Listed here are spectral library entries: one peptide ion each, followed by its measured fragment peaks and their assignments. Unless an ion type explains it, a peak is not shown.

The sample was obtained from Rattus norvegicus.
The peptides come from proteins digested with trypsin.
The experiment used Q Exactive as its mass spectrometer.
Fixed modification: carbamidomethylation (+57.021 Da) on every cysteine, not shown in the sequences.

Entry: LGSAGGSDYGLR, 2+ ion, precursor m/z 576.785
131.082 178 int. SA-CO
136.075 322 immonium Y
159.076 157 int. SA
171.113 340 b2
175.119 350 y1
240.136 232 b3-H2O
258.144 272 b3
345.224 88 y3
508.285 438 y4
623.317 126 y5
710.352 134 y6
767.364 333 y7
824.382 1000 y8
895.426 316 y9
982.463 167 y10
1039.461 369 y11
Match probability: 0.99